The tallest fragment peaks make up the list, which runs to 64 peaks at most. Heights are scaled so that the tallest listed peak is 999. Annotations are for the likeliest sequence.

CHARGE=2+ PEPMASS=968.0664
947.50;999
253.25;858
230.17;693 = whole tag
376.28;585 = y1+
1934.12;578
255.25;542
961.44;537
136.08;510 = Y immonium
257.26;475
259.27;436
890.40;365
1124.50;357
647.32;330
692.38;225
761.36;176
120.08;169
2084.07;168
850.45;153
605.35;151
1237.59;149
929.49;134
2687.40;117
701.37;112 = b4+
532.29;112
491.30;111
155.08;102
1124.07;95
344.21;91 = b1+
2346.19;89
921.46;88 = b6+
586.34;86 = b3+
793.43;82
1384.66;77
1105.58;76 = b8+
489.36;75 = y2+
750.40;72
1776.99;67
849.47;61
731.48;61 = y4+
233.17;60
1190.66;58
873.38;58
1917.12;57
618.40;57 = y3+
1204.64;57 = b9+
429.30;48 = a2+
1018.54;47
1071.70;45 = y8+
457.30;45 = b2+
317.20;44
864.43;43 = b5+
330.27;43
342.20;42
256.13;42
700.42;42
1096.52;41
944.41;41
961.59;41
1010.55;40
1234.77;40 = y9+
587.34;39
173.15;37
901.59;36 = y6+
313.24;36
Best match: (tmt)-NIEN(deam)YGLAVLEIK(tmt)
Est. probability: 99%
Lower-ranked matches: -
Formula: C83[13C]8H149N17[15N]2O26 | Calculated mass: 1934.1130 Da | Precursor error: +2.7 ppm | Backbone bonds with an ion: 12 of 12

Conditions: The sample was obtained from Lathyrus oleraceus subsp. oleraceus. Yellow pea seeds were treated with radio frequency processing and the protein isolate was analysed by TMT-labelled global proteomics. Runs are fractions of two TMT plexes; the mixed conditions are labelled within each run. Conditions of this sample: material: seed protein isolate. Digestion of the proteins employed trypsin. Mass spectrometer used: Q Exactive.